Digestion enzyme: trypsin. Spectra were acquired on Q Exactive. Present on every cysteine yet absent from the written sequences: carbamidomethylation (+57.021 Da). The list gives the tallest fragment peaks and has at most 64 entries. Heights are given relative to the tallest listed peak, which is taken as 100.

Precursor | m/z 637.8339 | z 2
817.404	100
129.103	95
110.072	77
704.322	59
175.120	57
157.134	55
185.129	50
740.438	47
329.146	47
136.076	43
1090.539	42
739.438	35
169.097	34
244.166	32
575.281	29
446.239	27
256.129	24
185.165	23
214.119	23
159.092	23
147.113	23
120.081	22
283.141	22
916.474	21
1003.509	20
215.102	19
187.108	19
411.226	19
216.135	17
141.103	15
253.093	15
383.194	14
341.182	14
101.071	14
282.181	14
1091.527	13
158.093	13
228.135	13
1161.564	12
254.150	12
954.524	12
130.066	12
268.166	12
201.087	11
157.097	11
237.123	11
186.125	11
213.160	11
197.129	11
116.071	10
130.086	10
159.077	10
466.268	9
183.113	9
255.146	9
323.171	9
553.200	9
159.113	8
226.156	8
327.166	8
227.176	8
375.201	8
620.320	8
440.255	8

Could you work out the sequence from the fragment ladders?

For precursor m/z 637.8339 and charge 2+: neutral mass 1273.653 Da.

The y series is read from the C-terminus and starts from water plus a proton (19.018):
y1 175.120: +156.102 = R
y3 375.201: +200.081 = perhaps A + E (order unknown)
y4 446.239: +71.038 = A
y5 575.281: +129.042 = E
y6 704.322: +129.041 = E
y7 817.404: +113.082 = L/I
y8 916.474: +99.070 = V
y9 1003.509: +87.035 = S
y10 1090.539: +87.030 = S
y11 1161.564: +71.025 = A
Delta mass, final y ion to intact peptide (MH+): 113.10 = L/I

Together the steps give LASSVLEEA{200.081}R, with each open stretch written as its mass. L is written for L/I.

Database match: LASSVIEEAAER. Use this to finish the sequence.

200.081: AE, 200.080 by calculation
Peptide mass: 1273.651 Da (calculated).

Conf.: high, 99%
Fragment ions:
157.134 a2
158.093 y1-NH3
175.120 y1
185.129 b2
244.166 a3
254.150 b3-H2O
341.182 b4-H2O
375.201 y3
440.255 b5-H2O
446.239 y4
575.281 y5
704.322 y6
817.404 y7
916.474 y8
1003.509 y9
1090.539 y10
1161.564 y11